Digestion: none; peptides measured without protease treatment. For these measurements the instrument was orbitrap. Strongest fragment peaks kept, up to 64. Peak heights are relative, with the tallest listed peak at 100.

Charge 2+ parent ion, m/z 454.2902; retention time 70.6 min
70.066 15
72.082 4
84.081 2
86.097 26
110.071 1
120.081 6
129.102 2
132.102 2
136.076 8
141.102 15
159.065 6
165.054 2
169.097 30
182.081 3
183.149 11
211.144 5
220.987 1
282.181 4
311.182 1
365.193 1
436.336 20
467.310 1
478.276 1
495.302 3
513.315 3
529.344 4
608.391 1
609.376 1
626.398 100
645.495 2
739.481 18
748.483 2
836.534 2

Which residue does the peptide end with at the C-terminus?
Leucine or isoleucine, symbol L/I.

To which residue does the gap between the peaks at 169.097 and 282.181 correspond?
Subtraction gives 113.084, which matches the residue mass of leucine or isoleucine (L/I) (113.084).

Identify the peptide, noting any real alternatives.
APLPGRAIL - 90%; else PALPRLQI - 5%

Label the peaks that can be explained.
P immonium = 70.066, L/I immonium = 86.097, y1 = 132.102, a2 = 141.102, b2 = 169.097, internal PL-CO = 183.149, internal PL = 211.144, b3 = 282.181, internal PGR = 311.182, internal PGRAI = 495.302, y5 = 529.344, y6-NH3 = 609.376, y6 = 626.398, y7 = 739.481, y8 = 836.534

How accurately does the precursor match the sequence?
From the calculated m/z, 454.2898, an error of +0.8 ppm follows.

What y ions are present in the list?
y1, y5, y6, y7 and y8.